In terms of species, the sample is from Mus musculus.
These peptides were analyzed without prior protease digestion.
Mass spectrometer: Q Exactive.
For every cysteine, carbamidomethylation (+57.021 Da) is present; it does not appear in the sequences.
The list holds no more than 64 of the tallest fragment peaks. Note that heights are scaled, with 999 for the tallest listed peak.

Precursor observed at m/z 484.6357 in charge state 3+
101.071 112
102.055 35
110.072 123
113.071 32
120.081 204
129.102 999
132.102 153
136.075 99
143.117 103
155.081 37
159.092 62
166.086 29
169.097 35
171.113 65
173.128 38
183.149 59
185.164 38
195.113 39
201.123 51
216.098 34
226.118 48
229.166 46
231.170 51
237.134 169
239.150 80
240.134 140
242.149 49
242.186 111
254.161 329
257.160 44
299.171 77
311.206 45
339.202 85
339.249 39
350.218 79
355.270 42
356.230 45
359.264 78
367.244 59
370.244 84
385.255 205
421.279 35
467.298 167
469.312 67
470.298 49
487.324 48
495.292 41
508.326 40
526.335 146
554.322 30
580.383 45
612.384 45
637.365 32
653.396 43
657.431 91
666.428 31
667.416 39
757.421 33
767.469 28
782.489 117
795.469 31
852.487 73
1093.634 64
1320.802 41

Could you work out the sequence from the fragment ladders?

The 3+ precursor at m/z 484.6357 corresponds to a neutral mass of 1450.885 Da.

The y series goes from the C-terminus, and its starting value is water plus a proton (19.018):
y1 132.102: +113.084 = L/I
y2 231.170: +99.068 = V
y3 359.264: +128.094 = K
y4 487.324: +128.060 = Q
y6 657.431: +170.107 = a mass that would fit A + V, or G + L/I
End of the y ladder to MH+: 794.46 = residues left unassigned

b ions: N-terminus first, starting mass one proton (1.007):
b2 242.186: +241.179 = a mass that would fit K + L/I
b3 355.270: +113.084 = L/I
b(n) 580.383: +225.113 = a mass that would fit P + Q
b(n) 667.416: +87.033 = S
b(n) 795.469: +128.053 = Q
b(n) 852.487: +57.018 = G
b(n) 1093.634: +241.147 = a mass that would fit L/I + Q
b(n) 1320.802: +227.168 = a mass that would fit K + V
Taking water and the last b ion from MH+ leaves 113.08 = L/I

b 852.487 plus y 487.324 differs from the neutral mass plus two protons by 113.09 = L/I

Reading, N- to C-terminus: (241.179 Da)L(225.113 Da)SQGLQKVL (unresolved stretches are given as masses). L is written for L/I.

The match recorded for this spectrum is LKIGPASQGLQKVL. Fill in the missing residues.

241.179 = LK (calculated 241.179)
225.113 = GPA (calculated 225.111)
Peptide mass: 1450.887 Da (calculated).

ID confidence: near certain, 99%
Ion assignments:
132.102  y1
101.071  Q immonium
242.186  b2
657.431  y6
359.264  y3
852.487  b9
469.312  y4-H2O
1093.634  b11
231.170  y2
470.298  y4-NH3
487.324  y4
580.383  b6
355.270  b3
1320.802  b13
667.416  b7
795.469  b8